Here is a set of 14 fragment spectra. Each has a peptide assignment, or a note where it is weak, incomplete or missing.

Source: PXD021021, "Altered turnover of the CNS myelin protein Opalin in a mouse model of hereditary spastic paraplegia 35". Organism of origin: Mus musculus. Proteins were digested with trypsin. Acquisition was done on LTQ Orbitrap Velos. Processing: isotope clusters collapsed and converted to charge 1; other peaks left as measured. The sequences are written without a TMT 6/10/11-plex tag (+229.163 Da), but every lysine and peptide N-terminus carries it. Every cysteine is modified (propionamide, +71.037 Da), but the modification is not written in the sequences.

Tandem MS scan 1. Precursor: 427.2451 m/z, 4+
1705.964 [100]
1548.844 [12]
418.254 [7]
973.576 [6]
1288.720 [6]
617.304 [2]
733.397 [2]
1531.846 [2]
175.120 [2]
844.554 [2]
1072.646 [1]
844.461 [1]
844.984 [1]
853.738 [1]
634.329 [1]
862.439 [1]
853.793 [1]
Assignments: 1705.964 is p; 418.254 is y3; 973.576 is b5; 1288.720 is b8; 617.304 is y5-17; 733.397 is y6; 1531.846 is b10; 175.120 is y1; 1072.646 is b6; 634.329 is y5; 862.439 is y7
Top hit: AAKDEVSESRR
Probability correct: 99%
Other contenders: none found
Mass error: -0.7 ppm; Bond coverage: 5 of 10; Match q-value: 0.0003; Neutral mass: 1704.951 Da; Residues whose order the peaks leave open: A1-D4, S7-E8, S9-R10

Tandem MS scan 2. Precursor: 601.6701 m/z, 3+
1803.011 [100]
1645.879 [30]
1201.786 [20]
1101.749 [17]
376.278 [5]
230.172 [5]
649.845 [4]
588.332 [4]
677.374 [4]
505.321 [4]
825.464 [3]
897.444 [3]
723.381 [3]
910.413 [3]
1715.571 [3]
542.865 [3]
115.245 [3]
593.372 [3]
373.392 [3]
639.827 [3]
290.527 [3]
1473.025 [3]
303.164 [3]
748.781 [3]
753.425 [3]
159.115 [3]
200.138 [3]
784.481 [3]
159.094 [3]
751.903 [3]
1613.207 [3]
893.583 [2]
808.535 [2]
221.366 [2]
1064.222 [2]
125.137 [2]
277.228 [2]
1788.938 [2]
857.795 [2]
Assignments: 1803.011 is p; 376.278 is y1; 230.172 is whole tag; 649.845 is b9(2+); 588.332 is b3; 677.374 is y4; 505.321 is y2; 159.094 is immonium W; 751.903 is y10(2+)
Top hit: ATWPVWRGDEK
Probability correct: 90%
Other contenders: none found
Mass error: +0.2 ppm; Bond coverage: 5 of 10; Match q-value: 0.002; Neutral mass: 1801.988 Da; Residues whose order the peaks leave open: T2-W3, P4-R7, G8-D9

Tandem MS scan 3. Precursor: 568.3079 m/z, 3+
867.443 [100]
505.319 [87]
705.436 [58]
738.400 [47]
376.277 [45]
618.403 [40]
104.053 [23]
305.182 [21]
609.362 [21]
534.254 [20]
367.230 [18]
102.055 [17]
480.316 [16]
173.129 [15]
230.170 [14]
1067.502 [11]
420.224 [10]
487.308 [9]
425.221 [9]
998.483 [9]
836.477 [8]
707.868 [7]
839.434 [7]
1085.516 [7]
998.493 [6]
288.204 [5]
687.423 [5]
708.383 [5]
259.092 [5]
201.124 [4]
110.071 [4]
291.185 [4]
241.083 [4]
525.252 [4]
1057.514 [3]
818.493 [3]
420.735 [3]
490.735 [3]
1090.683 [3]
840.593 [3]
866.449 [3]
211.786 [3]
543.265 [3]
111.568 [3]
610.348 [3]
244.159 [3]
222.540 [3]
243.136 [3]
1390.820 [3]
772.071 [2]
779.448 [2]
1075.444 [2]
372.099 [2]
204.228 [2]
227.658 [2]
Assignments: 867.443 is b5; 505.319 is y2; 705.436 is y4; 738.400 is b4; 376.277 is y1; 618.403 is y3; 104.053 is immonium M; 305.182 is b3(2+); 609.362 is b3; 534.254 is b7-18(2+); 367.230 is b1; 102.055 is immonium E; 480.316 is b2; 173.129 is int(SL-28); 230.170 is whole tag; 1067.502 is b7-18; 487.308 is y2-18; 425.221 is b5-18(2+); 998.483 is b6; 836.477 is y5; 1085.516 is b7; 687.423 is y4-18; 259.092 is int(EE); 201.124 is int(SL); 110.071 is immonium H; 241.083 is int(EE-18); 1057.514 is a7; 490.735 is b6-18(2+); 543.265 is b7(2+); 244.159 is y2-18(2+); 243.136 is int(LE)
Top hit: HLEEEMSLEK
Probability correct: 99%
Other contenders: none found
Mass error: +0.3 ppm; Bond coverage: 9 of 9; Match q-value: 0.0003; Neutral mass: 1701.902 Da; Residues whose order the peaks leave open: none

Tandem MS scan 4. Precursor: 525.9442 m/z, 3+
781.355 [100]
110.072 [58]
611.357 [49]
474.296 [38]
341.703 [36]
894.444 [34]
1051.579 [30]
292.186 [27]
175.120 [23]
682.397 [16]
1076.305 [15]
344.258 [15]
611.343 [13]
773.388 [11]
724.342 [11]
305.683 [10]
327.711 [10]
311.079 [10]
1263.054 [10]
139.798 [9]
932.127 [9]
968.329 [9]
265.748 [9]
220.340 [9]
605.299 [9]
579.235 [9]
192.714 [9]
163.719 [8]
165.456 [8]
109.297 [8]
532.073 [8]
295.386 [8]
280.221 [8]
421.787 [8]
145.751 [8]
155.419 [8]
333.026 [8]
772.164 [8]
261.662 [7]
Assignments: 781.355 is y7; 110.072 is immonium H; 611.357 is b3; 474.296 is b2; 341.703 is b4(2+); 894.444 is y8; 175.120 is y1; 682.397 is b4; 724.342 is y6
Top hit: LMHAIGGDDYVR
Probability correct: 90%
Other contenders: none found
Mass error: +1.9 ppm; Bond coverage: 6 of 11; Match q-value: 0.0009; Neutral mass: 1574.811 Da; Residues whose order the peaks leave open: L1-M2, G7-V11

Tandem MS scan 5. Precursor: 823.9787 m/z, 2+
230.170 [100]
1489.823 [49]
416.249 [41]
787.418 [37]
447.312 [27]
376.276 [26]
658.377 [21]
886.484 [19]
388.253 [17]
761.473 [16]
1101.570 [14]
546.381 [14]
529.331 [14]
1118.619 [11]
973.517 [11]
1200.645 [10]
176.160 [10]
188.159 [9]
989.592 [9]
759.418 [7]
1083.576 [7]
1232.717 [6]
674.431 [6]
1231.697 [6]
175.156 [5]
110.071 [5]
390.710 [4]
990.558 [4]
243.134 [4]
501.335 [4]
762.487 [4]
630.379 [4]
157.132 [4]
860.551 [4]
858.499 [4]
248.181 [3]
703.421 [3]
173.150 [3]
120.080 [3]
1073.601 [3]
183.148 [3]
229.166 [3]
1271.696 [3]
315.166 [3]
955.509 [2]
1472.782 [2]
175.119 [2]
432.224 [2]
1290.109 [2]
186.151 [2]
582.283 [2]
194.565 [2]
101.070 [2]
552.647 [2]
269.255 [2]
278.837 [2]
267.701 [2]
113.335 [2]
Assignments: 230.170 is whole tag; 416.249 is b1; 787.418 is b4; 447.312 is y2; 376.276 is y1; 658.377 is b3; 886.484 is b5; 388.253 is a1; 761.473 is y5; 1101.570 is b7; 546.381 is y3; 529.331 is b2; 1118.619 is y8; 973.517 is b6; 1200.645 is b8; 989.592 is y7; 759.418 is a4; 1083.576 is b7-18; 674.431 is y4; 1231.697 is y9; 243.134 is int(LE); 501.335 is a2; 630.379 is a3; 860.551 is y6; 1271.696 is b9; 315.166 is int(VSQ); 955.509 is b6-18; 101.070 is immonium Q
Top hit: WLEEVSQVAK
Probability correct: 99%
Other contenders: none found
Mass error: -1.0 ppm; Bond coverage: 9 of 9; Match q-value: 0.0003; Neutral mass: 1645.943 Da; Residues whose order the peaks leave open: none

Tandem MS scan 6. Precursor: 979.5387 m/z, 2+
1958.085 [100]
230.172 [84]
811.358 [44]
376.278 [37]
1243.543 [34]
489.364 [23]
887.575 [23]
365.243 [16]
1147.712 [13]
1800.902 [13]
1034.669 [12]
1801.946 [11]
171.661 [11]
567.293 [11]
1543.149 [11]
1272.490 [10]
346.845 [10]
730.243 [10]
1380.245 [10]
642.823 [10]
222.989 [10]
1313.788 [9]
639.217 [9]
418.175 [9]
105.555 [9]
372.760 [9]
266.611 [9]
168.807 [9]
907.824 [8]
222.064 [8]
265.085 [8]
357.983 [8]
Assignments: 1958.085 is p; 230.172 is whole tag; 811.358 is b4; 376.278 is y1; 1243.543 is b8; 489.364 is y2; 887.575 is y6; 365.243 is a1; 1147.712 is y8
Top hit: YCEDLFGDLLLK
Probability correct: 90%
Other contenders: none found
Mass error: -0.4 ppm; Bond coverage: 5 of 11; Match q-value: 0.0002; Neutral mass: 1957.063 Da; Residues whose order the peaks leave open: Y1-D4, L5-F6, G7-D8

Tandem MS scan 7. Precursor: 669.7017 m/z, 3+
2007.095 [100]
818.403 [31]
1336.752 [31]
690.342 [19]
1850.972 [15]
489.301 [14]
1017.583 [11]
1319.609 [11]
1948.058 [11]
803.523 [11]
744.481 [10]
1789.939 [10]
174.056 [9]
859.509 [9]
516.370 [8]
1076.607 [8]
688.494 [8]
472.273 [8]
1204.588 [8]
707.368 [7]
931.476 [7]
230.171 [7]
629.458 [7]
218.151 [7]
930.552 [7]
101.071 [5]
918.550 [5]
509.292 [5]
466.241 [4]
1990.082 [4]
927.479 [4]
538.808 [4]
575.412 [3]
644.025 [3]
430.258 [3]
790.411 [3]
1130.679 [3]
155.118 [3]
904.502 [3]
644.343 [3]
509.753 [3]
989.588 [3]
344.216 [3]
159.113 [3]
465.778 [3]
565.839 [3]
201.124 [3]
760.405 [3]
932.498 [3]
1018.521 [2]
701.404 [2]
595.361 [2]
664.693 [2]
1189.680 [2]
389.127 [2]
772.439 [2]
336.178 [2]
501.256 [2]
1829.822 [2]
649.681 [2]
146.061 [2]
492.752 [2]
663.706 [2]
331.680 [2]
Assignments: 2007.095 is p; 818.403 is b4; 1076.607 is y7; 931.476 is b5; 230.171 is whole tag; 930.552 is y6-18; 101.071 is immonium Q; 466.241 is b5(2+); 538.808 is y7(2+); 790.411 is a4; 644.343 is b8(2+); 465.778 is y6-18(2+); 595.361 is y8(2+); 1189.680 is y8; 336.178 is b3-18(2+); 663.706 is p-18(3+)
Top hit: CREEIQEVMKGR
Probability correct: 90%
Other contenders: none found
Mass error: +1.3 ppm; Bond coverage: 3 of 11; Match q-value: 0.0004; Neutral mass: 2006.083 Da; Residues whose order the peaks leave open: C1-E4, Q6-V8, M9-R12

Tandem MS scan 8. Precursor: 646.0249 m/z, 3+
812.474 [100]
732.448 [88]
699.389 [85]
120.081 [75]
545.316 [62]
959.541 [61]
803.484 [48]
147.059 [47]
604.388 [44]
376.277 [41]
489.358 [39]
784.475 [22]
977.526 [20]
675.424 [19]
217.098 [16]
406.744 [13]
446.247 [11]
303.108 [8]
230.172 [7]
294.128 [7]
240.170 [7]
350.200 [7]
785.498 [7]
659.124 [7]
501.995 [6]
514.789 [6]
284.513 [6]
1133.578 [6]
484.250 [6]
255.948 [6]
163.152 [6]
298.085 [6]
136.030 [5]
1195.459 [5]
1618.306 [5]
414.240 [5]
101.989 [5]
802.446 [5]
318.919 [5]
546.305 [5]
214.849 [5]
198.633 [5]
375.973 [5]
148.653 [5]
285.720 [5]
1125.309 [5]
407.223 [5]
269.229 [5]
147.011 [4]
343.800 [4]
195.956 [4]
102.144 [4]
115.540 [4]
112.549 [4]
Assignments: 812.474 is b6; 732.448 is y5; 699.389 is b5; 120.081 is immonium F; 545.316 is b3; 959.541 is b7; 803.484 is y6; 604.388 is y3; 376.277 is y1; 489.358 is y2; 784.475 is a6; 977.526 is y7; 675.424 is y4; 446.247 is b2; 230.172 is whole tag; 1133.578 is b8
Top hit: SEVPGIFCAGADLK
Probability correct: 99%
Other contenders: none found
Mass error: -0.6 ppm; Bond coverage: 11 of 13; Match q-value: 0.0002; Neutral mass: 1935.053 Da; Residues whose order the peaks leave open: S1-E2, P4-G5

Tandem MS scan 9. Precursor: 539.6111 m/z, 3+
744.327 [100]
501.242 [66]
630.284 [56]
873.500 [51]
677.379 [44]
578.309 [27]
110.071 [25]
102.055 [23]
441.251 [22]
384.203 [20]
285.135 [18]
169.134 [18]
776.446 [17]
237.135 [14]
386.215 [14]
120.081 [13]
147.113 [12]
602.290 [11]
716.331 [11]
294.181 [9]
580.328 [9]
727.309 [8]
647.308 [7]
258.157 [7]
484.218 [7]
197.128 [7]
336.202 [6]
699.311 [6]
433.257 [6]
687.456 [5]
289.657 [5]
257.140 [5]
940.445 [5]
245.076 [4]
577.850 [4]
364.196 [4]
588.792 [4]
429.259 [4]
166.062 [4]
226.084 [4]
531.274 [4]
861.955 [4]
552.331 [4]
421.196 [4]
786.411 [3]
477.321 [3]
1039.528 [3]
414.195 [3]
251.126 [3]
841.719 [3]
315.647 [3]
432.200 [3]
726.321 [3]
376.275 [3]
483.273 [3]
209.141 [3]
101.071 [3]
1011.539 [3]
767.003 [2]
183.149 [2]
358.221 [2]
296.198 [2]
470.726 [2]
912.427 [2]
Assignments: 677.379 is y3; 578.309 is b3; 940.445 is b6; 1039.528 is y6; 376.275 is y1; 101.071 is immonium Q
Top hit: GYQTNM[+15.9949]DWK
Probability correct: 75%
Other contenders: none found
Neutral mass: 1615.811 Da

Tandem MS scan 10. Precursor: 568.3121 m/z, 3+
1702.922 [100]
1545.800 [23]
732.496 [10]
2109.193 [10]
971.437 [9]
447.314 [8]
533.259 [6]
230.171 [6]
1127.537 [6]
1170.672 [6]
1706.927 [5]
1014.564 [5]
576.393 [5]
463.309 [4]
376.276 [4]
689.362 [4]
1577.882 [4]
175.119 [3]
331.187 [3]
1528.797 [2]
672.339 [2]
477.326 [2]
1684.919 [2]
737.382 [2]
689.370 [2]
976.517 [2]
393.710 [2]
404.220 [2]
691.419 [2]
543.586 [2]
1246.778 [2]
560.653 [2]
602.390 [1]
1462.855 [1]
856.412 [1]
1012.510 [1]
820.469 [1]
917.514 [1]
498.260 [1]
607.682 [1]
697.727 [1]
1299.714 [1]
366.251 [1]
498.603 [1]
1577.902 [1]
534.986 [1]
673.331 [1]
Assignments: 1702.922 is p; 230.171 is whole tag; 1127.537 is b7; 1014.564 is y7; 576.393 is y3; 463.309 is y2; 376.276 is y1; 689.362 is b3; 672.339 is b3-17; 393.710 is b4(2+); 691.419 is y4; 1012.510 is b6; 820.469 is y5; 917.514 is y6
Top hit: RCEPPEDISK
Probability correct: 90%
Other contenders: none found
Mass error: +1.1 ppm; Bond coverage: 7 of 9; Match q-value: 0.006; Neutral mass: 1701.914 Da; Residues whose order the peaks leave open: R1-E3

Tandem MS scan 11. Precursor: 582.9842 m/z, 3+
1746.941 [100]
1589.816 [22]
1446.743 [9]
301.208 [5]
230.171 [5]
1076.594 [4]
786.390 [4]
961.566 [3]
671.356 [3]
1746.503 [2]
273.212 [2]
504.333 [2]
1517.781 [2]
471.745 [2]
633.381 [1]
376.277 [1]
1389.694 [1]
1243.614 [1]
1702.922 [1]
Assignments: 1746.941 is p; 1446.743 is y11; 301.208 is b1; 230.171 is whole tag; 1076.594 is y7; 786.390 is b6; 961.566 is y6; 671.356 is b5; 273.212 is a1; 504.333 is y2; 471.745 is b7(2+); 633.381 is y3; 376.277 is y1; 1243.614 is b10
Top hit: APGSEDRATEQK
Probability correct: 99%
Other contenders: none found
Mass error: -0.3 ppm; Bond coverage: 7 of 11; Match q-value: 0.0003; Neutral mass: 1745.931 Da; Residues whose order the peaks leave open: P2-E5, A8-T9

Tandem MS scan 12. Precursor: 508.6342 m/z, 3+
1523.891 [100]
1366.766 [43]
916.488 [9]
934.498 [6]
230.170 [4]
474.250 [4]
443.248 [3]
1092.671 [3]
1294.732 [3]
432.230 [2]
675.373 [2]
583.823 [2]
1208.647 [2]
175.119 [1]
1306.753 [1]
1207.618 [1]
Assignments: 1523.891 is p; 230.170 is whole tag; 1092.671 is y5; 432.230 is b2
Top hit: SDKETEK
Probability correct: 60%
Other contenders: none found
Neutral mass: 1522.881 Da

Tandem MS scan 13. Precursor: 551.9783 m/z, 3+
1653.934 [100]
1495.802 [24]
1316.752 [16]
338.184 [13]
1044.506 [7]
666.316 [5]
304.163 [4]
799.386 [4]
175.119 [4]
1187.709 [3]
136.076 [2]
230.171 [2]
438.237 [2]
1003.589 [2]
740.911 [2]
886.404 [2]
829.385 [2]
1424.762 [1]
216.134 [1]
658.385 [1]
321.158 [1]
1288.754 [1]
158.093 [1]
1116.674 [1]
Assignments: 1653.934 is p; 1316.752 is b8; 338.184 is y2; 175.119 is y1; 1187.709 is b7; 136.076 is immonium Y; 230.171 is whole tag; 1003.589 is b5; 321.158 is y2-17; 1288.754 is a8; 158.093 is y1-17; 1116.674 is b6
Top hit: SAKEEIAEYR
Probability correct: 99%
Other contenders: none found
Mass error: -0.5 ppm; Bond coverage: 5 of 9; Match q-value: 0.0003; Neutral mass: 1652.913 Da; Residues whose order the peaks leave open: S1-E5

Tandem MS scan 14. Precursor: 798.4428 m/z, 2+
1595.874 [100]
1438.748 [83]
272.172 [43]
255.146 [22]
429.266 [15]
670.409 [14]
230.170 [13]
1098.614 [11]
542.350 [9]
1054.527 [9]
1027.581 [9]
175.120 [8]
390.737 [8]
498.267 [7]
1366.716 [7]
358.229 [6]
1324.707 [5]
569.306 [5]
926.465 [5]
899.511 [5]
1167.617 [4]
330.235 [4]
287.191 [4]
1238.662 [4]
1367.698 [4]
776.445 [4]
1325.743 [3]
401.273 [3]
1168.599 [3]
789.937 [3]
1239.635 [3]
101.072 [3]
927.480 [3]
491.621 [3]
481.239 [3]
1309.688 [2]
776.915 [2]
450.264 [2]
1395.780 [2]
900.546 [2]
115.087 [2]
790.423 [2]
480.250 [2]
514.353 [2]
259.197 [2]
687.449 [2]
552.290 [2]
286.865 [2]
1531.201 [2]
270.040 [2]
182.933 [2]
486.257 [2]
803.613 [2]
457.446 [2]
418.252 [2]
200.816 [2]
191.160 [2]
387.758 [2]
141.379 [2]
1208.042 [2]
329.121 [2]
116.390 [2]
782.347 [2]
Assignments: 1595.874 is p; 272.172 is y2; 255.146 is y2-17; 429.266 is b3; 670.409 is b5; 230.170 is whole tag; 1098.614 is b9; 542.350 is b4; 1054.527 is y9; 1027.581 is b8; 175.120 is y1; 498.267 is y4; 358.229 is b2; 1324.707 is b11; 569.306 is y5; 926.465 is y8; 899.511 is b7; 1167.617 is y10; 330.235 is a2; 287.191 is b1; 1238.662 is y11; 401.273 is a3; 101.072 is immonium Q; 481.239 is y4-17; 1309.688 is y12; 514.353 is a4; 259.197 is a1
Top hit: GAALQQTQAPEPR
Probability correct: 90%
Other contenders: none found
Mass error: +5.0 ppm; Bond coverage: 10 of 12; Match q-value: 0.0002; Neutral mass: 1594.871 Da; Residues whose order the peaks leave open: Q6-T7, P10-E11